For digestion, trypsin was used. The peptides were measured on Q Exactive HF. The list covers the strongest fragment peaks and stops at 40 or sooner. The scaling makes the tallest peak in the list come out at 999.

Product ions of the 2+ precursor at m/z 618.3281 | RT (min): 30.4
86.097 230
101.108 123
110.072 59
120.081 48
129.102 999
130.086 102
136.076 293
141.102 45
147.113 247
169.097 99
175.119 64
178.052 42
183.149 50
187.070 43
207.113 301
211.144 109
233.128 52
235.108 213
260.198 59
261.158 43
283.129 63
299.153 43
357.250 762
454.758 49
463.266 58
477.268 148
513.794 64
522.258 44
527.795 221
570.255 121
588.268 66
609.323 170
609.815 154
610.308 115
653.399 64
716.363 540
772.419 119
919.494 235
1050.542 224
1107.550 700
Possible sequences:
1. KGMFVK[+42.0470]GYTY | strong
Calculated monoisotopic mass: 1234.6420 Da
Matched intensity: 37%
Stretches of unproven order: V5-Y8
Explained peaks:
86.097 230 unassigned
101.108 123 a1
110.072 59 unassigned
120.081 48 immonium F
129.102 999 unassigned
130.086 102 unassigned
136.076 293 immonium Y
141.102 45 unassigned
147.113 247 unassigned
169.097 99 b2-NH3
175.119 64 unassigned
178.052 42 unassigned
183.149 50 unassigned
187.070 43 unassigned
207.113 301 unassigned
211.144 109 unassigned
233.128 52 unassigned
235.108 213 unassigned
260.198 59 unassigned
261.158 43 unassigned
283.129 63 y2
299.153 43 b3-H2O
357.250 762 unassigned
454.758 49 unassigned
463.266 58 unassigned
477.268 148 b8²⁺
513.794 64 unassigned
522.258 44 unassigned
527.795 221 b9²⁺
570.255 121 unassigned
588.268 66 unassigned
609.323 170 prec-H2O²⁺
609.815 154 prec-NH3²⁺
610.308 115 unassigned
653.399 64 unassigned
716.363 540 unassigned
772.419 119 y6
919.494 235 y7
1050.542 224 y8
1107.550 700 y9